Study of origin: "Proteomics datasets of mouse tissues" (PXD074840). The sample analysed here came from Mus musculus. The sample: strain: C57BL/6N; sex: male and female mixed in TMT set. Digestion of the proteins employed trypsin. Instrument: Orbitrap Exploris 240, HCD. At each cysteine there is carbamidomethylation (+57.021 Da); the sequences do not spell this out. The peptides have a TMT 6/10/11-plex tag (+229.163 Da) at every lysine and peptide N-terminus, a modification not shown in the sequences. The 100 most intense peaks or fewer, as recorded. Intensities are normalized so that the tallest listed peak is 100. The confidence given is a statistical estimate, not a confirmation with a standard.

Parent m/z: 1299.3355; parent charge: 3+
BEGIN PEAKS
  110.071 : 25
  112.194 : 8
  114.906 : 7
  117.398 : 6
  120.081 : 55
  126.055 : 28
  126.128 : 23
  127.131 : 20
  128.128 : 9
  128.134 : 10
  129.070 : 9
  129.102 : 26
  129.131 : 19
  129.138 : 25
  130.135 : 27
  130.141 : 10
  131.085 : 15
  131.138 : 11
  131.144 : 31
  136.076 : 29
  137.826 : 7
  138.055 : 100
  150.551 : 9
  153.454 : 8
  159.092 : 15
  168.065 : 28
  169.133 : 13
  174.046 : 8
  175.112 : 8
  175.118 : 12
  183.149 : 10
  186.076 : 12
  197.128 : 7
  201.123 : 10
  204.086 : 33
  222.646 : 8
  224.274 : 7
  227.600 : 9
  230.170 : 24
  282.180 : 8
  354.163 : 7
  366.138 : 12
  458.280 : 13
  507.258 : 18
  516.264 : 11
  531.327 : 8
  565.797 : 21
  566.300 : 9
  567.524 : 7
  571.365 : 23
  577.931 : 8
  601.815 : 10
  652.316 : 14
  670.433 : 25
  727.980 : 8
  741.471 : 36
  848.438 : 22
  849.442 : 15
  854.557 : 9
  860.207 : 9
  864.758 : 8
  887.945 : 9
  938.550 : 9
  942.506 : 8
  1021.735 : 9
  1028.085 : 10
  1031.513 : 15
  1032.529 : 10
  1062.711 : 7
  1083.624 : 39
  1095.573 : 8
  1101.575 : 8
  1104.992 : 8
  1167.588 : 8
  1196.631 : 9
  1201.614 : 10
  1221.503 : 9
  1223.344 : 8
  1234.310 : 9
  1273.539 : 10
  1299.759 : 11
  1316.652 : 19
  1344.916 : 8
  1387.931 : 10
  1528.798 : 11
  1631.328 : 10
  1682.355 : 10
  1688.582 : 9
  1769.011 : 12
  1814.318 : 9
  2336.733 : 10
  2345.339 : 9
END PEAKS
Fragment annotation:
* 110.071 = immonium H
* 120.081 = immonium F
* 126.128 = reporter
* 127.131 = reporter
* 128.128 = reporter
* 128.134 = reporter
* 129.131 = reporter
* 129.138 = reporter
* 130.135 = reporter
* 130.141 = reporter
* 131.138 = reporter
* 131.144 = reporter
* 136.076 = immonium Y
* 175.118 = y1
* 230.170 = intact tag
* 652.316 = y6
* 848.438 = y8
* 849.442 = y8 isotope
* 1031.513 = b8
* 1167.588 = y11
* 1201.614 = b10
* 1316.652 = b11
* 1528.798 = b13
Leading candidate: GENVATTEVADIVGLVDFVEEVNVYGVPVPGHEGR
Probability correct: 0.60
Neutral mass: 3894.985 Da